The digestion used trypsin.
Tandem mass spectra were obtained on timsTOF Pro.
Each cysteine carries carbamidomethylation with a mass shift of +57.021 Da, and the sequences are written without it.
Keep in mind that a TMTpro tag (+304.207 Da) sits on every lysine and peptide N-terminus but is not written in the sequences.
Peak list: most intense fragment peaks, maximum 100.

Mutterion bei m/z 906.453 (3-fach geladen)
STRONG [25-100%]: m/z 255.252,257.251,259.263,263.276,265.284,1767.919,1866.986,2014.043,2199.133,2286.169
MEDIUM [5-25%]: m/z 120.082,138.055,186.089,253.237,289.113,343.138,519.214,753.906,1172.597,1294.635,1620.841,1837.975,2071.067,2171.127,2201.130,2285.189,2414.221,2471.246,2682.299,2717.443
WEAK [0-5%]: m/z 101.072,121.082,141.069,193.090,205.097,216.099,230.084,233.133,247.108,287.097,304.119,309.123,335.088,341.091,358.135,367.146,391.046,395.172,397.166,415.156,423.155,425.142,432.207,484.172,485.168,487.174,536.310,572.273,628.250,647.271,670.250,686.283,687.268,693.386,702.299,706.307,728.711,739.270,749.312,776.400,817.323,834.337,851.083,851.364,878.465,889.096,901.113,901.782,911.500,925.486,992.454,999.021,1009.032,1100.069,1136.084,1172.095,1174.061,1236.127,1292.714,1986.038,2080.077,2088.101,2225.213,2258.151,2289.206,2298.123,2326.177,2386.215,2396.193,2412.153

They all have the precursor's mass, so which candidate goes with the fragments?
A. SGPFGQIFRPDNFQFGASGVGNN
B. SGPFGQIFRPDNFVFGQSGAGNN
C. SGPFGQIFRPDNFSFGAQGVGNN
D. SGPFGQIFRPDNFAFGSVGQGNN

B, that is, SGPFGQIFRPDNFVFGQSGAGNN. Count of matched b and y ions: 11 for A, 19 for B, 10 for C and 11 for D.

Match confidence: 99%
Ions assigned:
247.108,y2+
519.214,y6+
647.271,y7+
851.364,y9+
693.386,b4+
878.465,b6+
753.906,b11++
1620.841,b12+
1767.919,b13+
1866.986,b14+
2014.043,b15+
2071.067,b16+
2199.133,b17+
1100.069,b17++
2286.169,b18+
1172.095,b19++
2414.221,b20+
2471.246,b21+
1236.127,b21++
287.097,y3-NH3+
358.135,y4-NH3+
415.156,y5-NH3+
686.283,y8-H2O+
687.268,y8-NH3+
834.337,y9-NH3+
925.486,b14-NH3++
999.021,b15-NH3++
2326.177,b19-NH3+
2396.193,b20-H2O+
2171.127,a17+
2386.215,a20+
186.089,GQ internal
205.097,FG internal
216.099,QS internal
101.072,imm(Q)
120.082,imm(F)
1172.597,b19++ isotope